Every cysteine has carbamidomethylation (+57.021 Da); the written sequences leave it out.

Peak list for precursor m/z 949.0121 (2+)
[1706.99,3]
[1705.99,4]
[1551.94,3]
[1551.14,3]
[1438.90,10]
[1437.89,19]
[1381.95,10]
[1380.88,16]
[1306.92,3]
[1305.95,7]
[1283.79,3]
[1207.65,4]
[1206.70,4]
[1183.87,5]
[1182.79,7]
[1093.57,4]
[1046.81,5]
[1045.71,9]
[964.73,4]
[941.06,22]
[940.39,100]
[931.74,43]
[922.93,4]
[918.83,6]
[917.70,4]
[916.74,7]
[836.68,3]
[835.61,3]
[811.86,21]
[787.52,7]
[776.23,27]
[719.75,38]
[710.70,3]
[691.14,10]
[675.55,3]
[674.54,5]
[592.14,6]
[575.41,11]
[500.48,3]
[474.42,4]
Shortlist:
  QFALGPTHEELVTSIVR, high, 99%
Intensity explained: 77% | Protein: Proline--tRNA ligase (proS, A6QGG3) | Residues: 103-119 | Taxon: Staphylococcus aureus | Neutral mass: 1896.010 Da
Annotated peaks: 474.42 (y4) | 500.48 (b5-NH3) | 575.41 (y5) | 592.14 (y10^2) | 674.54 (y6) | 675.55 (y6 isotope) | 691.14 (y12^2) | 719.75 (y13^2) | 776.23 (y14^2) | 787.52 (y7) | 811.86 (y15^2) | 835.61 (b8-NH3) | 916.74 (y8) | 917.70 (y8 isotope) | 940.39 (precursor-H2O^2) | 1045.71 (y9) | 1046.81 (y9 isotope) | 1093.57 (b10-NH3) | 1182.79 (y10) | 1183.87 (y10 isotope) | 1206.70 (b11-NH3) | 1283.79 (y11) | 1380.88 (y12) | 1381.95 (y12 isotope) | 1437.89 (y13) | 1438.90 (y13 isotope) | 1705.99 (b16-NH3) | 1706.99 (b16-NH3 isotope)

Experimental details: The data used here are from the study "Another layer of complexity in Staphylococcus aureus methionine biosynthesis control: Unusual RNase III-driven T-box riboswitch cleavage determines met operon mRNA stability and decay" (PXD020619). organism=Staphylococcus aureus subsp. aureus str. Newman. Conditions of this sample: strain: Newman; material: cells; medium: chemically defined medium without methionine; treatment: methionine addition after methionine deprivation; dose: 10 mM methionine. Proteins were digested with trypsin. Expect fragment mass errors of up to 0.5 m/z.